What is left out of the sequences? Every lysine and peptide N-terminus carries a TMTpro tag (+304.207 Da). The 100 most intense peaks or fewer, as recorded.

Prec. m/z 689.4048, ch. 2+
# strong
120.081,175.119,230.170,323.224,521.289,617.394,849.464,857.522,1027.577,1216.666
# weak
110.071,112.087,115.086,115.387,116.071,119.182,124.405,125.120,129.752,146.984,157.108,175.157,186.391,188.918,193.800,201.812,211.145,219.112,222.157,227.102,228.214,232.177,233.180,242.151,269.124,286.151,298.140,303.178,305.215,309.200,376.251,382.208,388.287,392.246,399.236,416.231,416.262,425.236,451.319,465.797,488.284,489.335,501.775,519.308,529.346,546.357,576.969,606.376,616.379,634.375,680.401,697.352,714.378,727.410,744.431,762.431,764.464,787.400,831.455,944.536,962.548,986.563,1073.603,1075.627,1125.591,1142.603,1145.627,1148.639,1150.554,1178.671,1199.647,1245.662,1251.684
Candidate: SELQSLLQR (prob. 99%)
Mods: only the fixed ones
Chemical formula: C53[13C]7H105N15[15N]2O19
Monoisotopic mass: 1376.7948 Da
Error: +0.2 ppm
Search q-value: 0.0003
Source protein: Chloride channel protein 1 (Clcn1, Q64347)
Location: 655-663
Species: Mus musculus
Order not shown by the fragments: none
Annotated peaks: 175.12 = y1; 849.46 = b5; 521.29 = b2; 857.52 = y7; 831.46 = b5-H2O; 962.55 = b6; 305.22 = tag ion; 762.43 = b4; 634.38 = b3; 616.38 = y5; 680.40 = precursor-H2O++; 286.15 = y2-NH3; 986.56 = y8; 1075.63 = b7; 303.18 = y2; 744.43 = y6; 392.25 = b1; 944.54 = b6-H2O; 529.35 = y4; 727.41 = y6-NH3; 416.26 = y3; 606.38 = a3; 399.24 = y3-NH3; 112.09 = imm. R-NH3; 157.11 = y1-H2O

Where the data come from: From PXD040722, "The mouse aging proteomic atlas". Taxonomy: Mus musculus. The sample: strain: C57BL/6J; genotype: wild type; mixed in run: ages 6, 15, 24 and 30 months. Enzyme: trypsin. Spectra were acquired on Orbitrap Fusion Lumos.